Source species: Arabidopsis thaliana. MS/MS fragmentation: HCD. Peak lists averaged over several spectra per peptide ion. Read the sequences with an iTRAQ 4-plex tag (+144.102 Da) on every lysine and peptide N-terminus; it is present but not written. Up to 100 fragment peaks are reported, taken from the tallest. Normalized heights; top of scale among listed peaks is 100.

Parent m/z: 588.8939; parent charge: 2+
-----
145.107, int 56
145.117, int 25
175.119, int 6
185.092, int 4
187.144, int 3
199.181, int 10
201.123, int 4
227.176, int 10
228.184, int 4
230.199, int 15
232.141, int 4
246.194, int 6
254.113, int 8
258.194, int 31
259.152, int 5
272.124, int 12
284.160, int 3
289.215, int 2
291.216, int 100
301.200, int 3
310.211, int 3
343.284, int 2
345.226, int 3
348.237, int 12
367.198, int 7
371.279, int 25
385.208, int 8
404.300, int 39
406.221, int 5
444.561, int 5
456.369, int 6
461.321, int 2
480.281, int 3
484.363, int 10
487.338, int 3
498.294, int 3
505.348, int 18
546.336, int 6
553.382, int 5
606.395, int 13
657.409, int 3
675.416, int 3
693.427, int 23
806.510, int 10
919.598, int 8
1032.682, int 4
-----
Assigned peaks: 145.11 = whole tag | 199.18 = int(LL-CO) | 201.12 = int(LS) | 227.18 = int(LL) | 230.20 = a1 | 258.19 = b1 | 291.22 = y1 | 343.28 = a2 | 371.28 = b2 | 404.30 = y2 | 456.37 = a3 | 484.36 = b3 | 487.34 = y3-H2O | 505.35 = y3 | 553.38 = b4-H2O | 606.40 = y4 | 675.42 = y5-H2O | 693.43 = y5 | 806.51 = y6 | 919.60 = y7
Proposed peptides:
1) ILLSTTIK: more likely than not
2) LIISTTLK: less likely